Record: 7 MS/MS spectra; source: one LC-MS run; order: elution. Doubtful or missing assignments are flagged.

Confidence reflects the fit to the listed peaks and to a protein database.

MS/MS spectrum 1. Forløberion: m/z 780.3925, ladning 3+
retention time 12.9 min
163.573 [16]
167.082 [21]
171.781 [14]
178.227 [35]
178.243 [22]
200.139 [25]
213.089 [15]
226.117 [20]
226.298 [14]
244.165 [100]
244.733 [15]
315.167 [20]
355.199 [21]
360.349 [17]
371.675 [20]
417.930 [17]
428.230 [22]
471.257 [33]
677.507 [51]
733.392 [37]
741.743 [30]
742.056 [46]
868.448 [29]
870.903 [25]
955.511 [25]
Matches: {"KADGVKPQTNSTKNSSAITS[Phospho]PK": "unlikely, 35%", "KADGVKPQTNSTKNS[Phospho]SAITSPK": "unlikely, 5%", "KADGVKPQTNSTKNSS[Phospho]AITSPK": "unlikely, 5%"}
Localization is not certain.
Peak annotations (best match):
163.573 [16] n/a
167.082 [21] n/a
171.781 [14] n/a
178.227 [35] n/a
178.243 [22] n/a
200.139 [25] b2+
213.089 [15] n/a
226.117 [20] n/a
226.298 [14] n/a
244.165 [100] y2+
244.733 [15] n/a
315.167 [20] b3+
355.199 [21] n/a
360.349 [17] n/a
371.675 [20] n/a
417.930 [17] n/a
428.230 [22] n/a
471.257 [33] b5+
677.507 [51] n/a
733.392 [37] n/a
741.743 [30] n/a
742.056 [46] n/a
868.448 [29] n/a
870.903 [25] y16++
955.511 [25] n/a

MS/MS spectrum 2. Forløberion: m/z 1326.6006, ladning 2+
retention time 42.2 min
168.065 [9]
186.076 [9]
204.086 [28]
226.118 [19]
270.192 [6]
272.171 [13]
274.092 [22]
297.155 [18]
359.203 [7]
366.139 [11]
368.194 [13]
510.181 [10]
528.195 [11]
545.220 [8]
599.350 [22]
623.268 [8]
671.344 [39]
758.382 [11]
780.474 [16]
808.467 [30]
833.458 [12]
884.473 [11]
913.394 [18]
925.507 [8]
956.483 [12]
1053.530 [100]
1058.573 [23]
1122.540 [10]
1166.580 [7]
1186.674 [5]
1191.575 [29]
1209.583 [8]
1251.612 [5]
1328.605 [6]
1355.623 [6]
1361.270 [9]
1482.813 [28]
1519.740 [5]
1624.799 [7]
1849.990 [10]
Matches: {"QAEDTISNASSQLSS[Phospho]PPTSPQSSPR": "probable, 85%"}
Formula: C104H171N32O47P | Protein: Rap guanine nucleotide exchange factor 2 (Rapgef2, Q8CHG7) | Location: 1101-1125 | Protein's organism: Mus musculus
Peak annotations:
168.065 [9] n/a
186.076 [9] n/a
204.086 [28] n/a
226.118 [19] n/a
270.192 [6] n/a
272.171 [13] y2+
274.092 [22] n/a
297.155 [18] n/a
359.203 [7] y3+
366.139 [11] n/a
368.194 [13] n/a
510.181 [10] n/a
528.195 [11] b5-NH3+
545.220 [8] b5+
599.350 [22] n/a
623.268 [8] n/a
671.344 [39] y6+
758.382 [11] y7+
780.474 [16] n/a
808.467 [30] n/a
833.458 [12] n/a
884.473 [11] n/a
913.394 [18] b9-NH3+
925.507 [8] n/a
956.483 [12] y9+
1053.530 [100] y10+
1058.573 [23] n/a
1122.540 [10] n/a
1166.580 [7] n/a
1186.674 [5] n/a
1191.575 [29] n/a
1209.583 [8] y12-H3PO4+
1251.612 [5] n/a
1328.605 [6] b13-NH3+
1355.623 [6] n/a
1361.270 [9] n/a
1482.813 [28] n/a
1519.740 [5] n/a
1624.799 [7] y16-H3PO4+
1849.990 [10] n/a

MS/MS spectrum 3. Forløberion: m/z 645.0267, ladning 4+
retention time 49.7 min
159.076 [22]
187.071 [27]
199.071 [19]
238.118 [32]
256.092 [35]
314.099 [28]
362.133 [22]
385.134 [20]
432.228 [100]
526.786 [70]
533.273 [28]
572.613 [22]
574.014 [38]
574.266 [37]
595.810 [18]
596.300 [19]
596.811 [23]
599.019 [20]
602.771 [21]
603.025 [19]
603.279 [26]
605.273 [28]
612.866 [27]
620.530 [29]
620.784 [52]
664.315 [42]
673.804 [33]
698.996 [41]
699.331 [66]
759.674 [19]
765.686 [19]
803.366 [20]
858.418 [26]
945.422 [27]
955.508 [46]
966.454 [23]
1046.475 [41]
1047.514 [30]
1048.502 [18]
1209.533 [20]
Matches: {"ADS[Phospho]EYTDKLQHYTSGHMTPGMK": "likely, 70%", "ADSEY[Phospho]TDKLQHYTSGHMTPGMK": "unlikely, 25%"}
Localization is not certain.
Protein: Ephrin type-B receptor 2 (Ephb2, P54763) | Location: 573-594 | Protein's organism: Mus musculus
Peak annotations (best match):
159.076 [22] a2+
187.071 [27] b2+
199.071 [19] n/a
238.118 [32] n/a
256.092 [35] b3-H3PO4+
314.099 [28] n/a
362.133 [22] n/a
385.134 [20] b4-H3PO4+
432.228 [100] y4+
526.786 [70] n/a
533.273 [28] y5+
572.613 [22] y15+++
574.014 [38] n/a
574.266 [37] n/a
595.810 [18] n/a
596.300 [19] n/a
596.811 [23] n/a
599.019 [20] n/a
602.771 [21] n/a
603.025 [19] n/a
603.279 [26] n/a
605.273 [28] y11++
612.866 [27] n/a
620.530 [29] p-H3PO4++++
620.784 [52] p-H3PO4++++ isotope
664.315 [42] y6+
673.804 [33] y12++
698.996 [41] y18+++
699.331 [66] y18+++ isotope
759.674 [19] n/a
765.686 [19] n/a
803.366 [20] n/a
858.418 [26] y15++
945.422 [27] y9+
955.508 [46] n/a
966.454 [23] y17++
1046.475 [41] y10+
1047.514 [30] n/a
1048.502 [18] n/a
1209.533 [20] y11+

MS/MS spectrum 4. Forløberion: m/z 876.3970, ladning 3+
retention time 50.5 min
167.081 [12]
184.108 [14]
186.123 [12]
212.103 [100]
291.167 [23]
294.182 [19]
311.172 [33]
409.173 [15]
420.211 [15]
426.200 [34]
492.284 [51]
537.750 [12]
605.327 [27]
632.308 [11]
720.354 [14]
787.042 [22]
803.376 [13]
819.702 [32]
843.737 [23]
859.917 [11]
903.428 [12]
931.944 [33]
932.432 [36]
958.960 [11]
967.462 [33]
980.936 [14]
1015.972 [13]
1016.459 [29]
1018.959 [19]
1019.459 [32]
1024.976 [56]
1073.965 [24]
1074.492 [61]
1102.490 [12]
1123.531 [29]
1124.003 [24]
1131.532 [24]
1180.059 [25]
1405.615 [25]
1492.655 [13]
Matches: {"AVPNVDAGSIISDTERS[Phospho]DDGKESGK": "possible, 45%", "AVPNVDAGSIIS[Phospho]DTERSDDGKESGK": "unlikely, 30%", "AVPNVDAGSIISDT[Phospho]ERSDDGKESGK": "unlikely, 20%"}
Localization is not certain.
Protein: Neurobeachin (Nbea, Q9EPN1) | Location: 1241-1265 | Protein's organism: Mus musculus
Peak annotations (best match):
167.081 [12] n/a
184.108 [14] internal PN-CO
186.123 [12] y2-H2O+
212.103 [100] internal PN
291.167 [23] y3+
294.182 [19] n/a
311.172 [33] internal VPN
409.173 [15] n/a
420.211 [15] y4+
426.200 [34] internal PNVD
492.284 [51] n/a
537.750 [12] n/a
605.327 [27] y6+
632.308 [11] n/a
720.354 [14] y7+
787.042 [22] n/a
803.376 [13] y15-H3PO4++
819.702 [32] y23+++
843.737 [23] p-H3PO4+++
859.917 [11] y16-H3PO4++
903.428 [12] y17-H3PO4++
931.944 [33] y18-H3PO4++
932.432 [36] n/a
958.960 [11] n/a
967.462 [33] y19-H3PO4++
980.936 [14] y18++
1015.972 [13] n/a
1016.459 [29] y19++
1018.959 [19] n/a
1019.459 [32] n/a
1024.976 [56] y20-H3PO4++
1073.965 [24] y20++
1074.492 [61] n/a
1102.490 [12] n/a
1123.531 [29] n/a
1124.003 [24] n/a
1131.532 [24] y22-H3PO4++
1180.059 [25] y23-H3PO4++
1405.615 [25] y13-H3PO4+
1492.655 [13] y14-H3PO4+

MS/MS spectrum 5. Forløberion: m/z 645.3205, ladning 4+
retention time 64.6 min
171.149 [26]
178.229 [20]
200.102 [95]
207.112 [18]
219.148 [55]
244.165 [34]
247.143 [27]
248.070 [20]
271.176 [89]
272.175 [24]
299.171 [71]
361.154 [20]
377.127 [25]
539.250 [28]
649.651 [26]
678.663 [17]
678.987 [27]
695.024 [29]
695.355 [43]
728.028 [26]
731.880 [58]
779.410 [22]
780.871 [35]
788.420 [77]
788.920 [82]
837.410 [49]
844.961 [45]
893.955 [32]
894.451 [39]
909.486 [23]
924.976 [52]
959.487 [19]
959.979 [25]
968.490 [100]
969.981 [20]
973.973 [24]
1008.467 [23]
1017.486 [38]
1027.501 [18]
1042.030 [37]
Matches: {"AGAVVFSC[Carbamidomethyl]LIANRPDGNS[Phospho]RPATPK": "likely, 70%", "AGAVVFSC[Carbamidomethyl]LIANRPDGNSRPAT[Phospho]PK": "unlikely, 20%"}
Localization is not certain.
Protein: S phase cyclin A-associated protein in the ER (Scaper, F8VQ70) | Location: 1055-1078 | Protein's organism: Mus musculus
Peak annotations (best match):
171.149 [26] n/a
178.229 [20] n/a
200.102 [95] b3+
207.112 [18] n/a
219.148 [55] internal VF-CO
244.165 [34] y2+
247.143 [27] internal VF
248.070 [20] internal SC[Carbamidomethyl]
271.176 [89] a4+
272.175 [24] n/a
299.171 [71] b4+
361.154 [20] internal SC[Carbamidomethyl]L
377.127 [25] n/a
539.250 [28] n/a
649.651 [26] y17+++
678.663 [17] y18+++
678.987 [27] n/a
695.024 [29] n/a
695.355 [43] n/a
728.028 [26] n/a
731.880 [58] y14-H3PO4++
779.410 [22] n/a
780.871 [35] y14++
788.420 [77] y15-H3PO4++
788.920 [82] y15-H3PO4++ isotope
837.410 [49] y15++
844.961 [45] y16-H3PO4++
893.955 [32] y16++
894.451 [39] y16++ isotope
909.486 [23] y9-H3PO4+
924.976 [52] y17-H3PO4++
959.487 [19] n/a
959.979 [25] n/a
968.490 [100] y18-H3PO4++
969.981 [20] n/a
973.973 [24] y17++
1008.467 [23] y18-H2O++
1017.486 [38] y18++
1027.501 [18] n/a
1042.030 [37] y19-H3PO4++

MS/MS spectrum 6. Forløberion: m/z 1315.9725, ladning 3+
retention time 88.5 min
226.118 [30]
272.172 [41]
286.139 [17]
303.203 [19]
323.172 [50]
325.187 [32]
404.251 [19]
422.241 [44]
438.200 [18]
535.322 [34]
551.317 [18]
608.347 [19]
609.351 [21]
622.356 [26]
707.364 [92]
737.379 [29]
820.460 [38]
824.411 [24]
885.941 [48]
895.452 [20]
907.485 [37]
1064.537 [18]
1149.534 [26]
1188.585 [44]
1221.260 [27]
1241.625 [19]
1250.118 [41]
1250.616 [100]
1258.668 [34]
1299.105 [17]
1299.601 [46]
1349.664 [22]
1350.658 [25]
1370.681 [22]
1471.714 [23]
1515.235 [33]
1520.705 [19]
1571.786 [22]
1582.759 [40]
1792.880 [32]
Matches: {"GIDPPQVLSPDMVPPSERGT[Phospho]PIPDSSSTLASGEFTGVK": "possible, 55%", "GIDPPQVLSPDMVPPS[Phospho]ERGTPIPDSSSTLASGEFTGVK": "unlikely, 35%"}
Localization is not certain.
Protein: Epidermal growth factor receptor substrate 15-like 1 (Eps15l1, Q60902) | Location: 345-382 | Protein's organism: Mus musculus
Peak annotations (best match):
226.118 [30] internal PQ
272.172 [41] n/a
286.139 [17] b3+
303.203 [19] y3+
323.172 [50] internal PPQ
325.187 [32] internal PQV
404.251 [19] y4+
422.241 [44] internal PPQV
438.200 [18] internal DPPQ
535.322 [34] internal PPQVL
551.317 [18] y5+
608.347 [19] n/a
609.351 [21] n/a
622.356 [26] internal PPQVLS
707.364 [92] b7+
737.379 [29] y7+
820.460 [38] b8+
824.411 [24] y8+
885.941 [48] n/a
895.452 [20] y9+
907.485 [37] b9+
1064.537 [18] n/a
1149.534 [26] y22-H2O++
1188.585 [44] n/a
1221.260 [27] n/a
1241.625 [19] n/a
1250.118 [41] y25-H3PO4++
1250.616 [100] b12+
1258.668 [34] n/a
1299.105 [17] y25++
1299.601 [46] y25++ isotope
1349.664 [22] b13+
1350.658 [25] b13+ isotope
1370.681 [22] y14+
1471.714 [23] n/a
1515.235 [33] n/a
1520.705 [19] n/a
1571.786 [22] n/a
1582.759 [40] y16+
1792.880 [32] y18+

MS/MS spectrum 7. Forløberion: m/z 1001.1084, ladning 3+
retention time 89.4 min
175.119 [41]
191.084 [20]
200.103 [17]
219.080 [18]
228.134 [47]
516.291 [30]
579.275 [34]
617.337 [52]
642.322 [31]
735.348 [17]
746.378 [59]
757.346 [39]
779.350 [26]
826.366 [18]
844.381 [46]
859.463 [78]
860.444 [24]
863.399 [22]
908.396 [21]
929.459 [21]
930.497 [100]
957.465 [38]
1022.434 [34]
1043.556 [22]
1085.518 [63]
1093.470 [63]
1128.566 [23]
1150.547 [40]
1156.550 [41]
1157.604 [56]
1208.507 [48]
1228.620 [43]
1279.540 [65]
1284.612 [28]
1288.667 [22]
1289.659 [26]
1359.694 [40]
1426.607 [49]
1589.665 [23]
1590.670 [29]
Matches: {"GGLYNS[Phospho]MDS[Phospho]LDSNKAMNLALETAAAQR": "unlikely, 35%", "GGLYNS[Phospho]MDSLDS[Phospho]NKAMNLALETAAAQR": "unlikely, 25%", "GGLYNSMDS[Phospho]LDS[Phospho]NKAMNLALETAAAQR": "unlikely, 20%"}
Localization is not certain.
Peak annotations (best match):
175.119 [41] y1+
191.084 [20] n/a
200.103 [17] n/a
219.080 [18] n/a
228.134 [47] b3+
516.291 [30] y5+
579.275 [34] n/a
617.337 [52] y6+
642.322 [31] n/a
735.348 [17] n/a
746.378 [59] y7+
757.346 [39] n/a
779.350 [26] n/a
826.366 [18] n/a
844.381 [46] n/a
859.463 [78] y8+
860.444 [24] n/a
863.399 [22] n/a
908.396 [21] n/a
929.459 [21] n/a
930.497 [100] y9+
957.465 [38] n/a
1022.434 [34] n/a
1043.556 [22] n/a
1085.518 [63] n/a
1093.470 [63] n/a
1128.566 [23] n/a
1150.547 [40] n/a
1156.550 [41] n/a
1157.604 [56] n/a
1208.507 [48] n/a
1228.620 [43] n/a
1279.540 [65] n/a
1284.612 [28] n/a
1288.667 [22] y12+
1289.659 [26] n/a
1359.694 [40] y13+
1426.607 [49] n/a
1589.665 [23] n/a
1590.670 [29] n/a

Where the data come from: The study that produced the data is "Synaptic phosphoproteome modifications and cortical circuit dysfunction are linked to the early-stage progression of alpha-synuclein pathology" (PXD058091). Source organism: Mus musculus. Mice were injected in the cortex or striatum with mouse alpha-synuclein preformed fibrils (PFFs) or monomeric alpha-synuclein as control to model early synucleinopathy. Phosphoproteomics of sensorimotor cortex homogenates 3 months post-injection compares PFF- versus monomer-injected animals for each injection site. Experimental condition: strain: C57; material: sensorimotor cortex homogenate; treatment: alpha-synuclein preformed fibrils; time: 3 months post-injection; extract: phosphopeptide enrichment (PolyMAC). Proteins were digested with trypsin. Data were collected with HCD fragmentation on Orbitrap Fusion Lumos.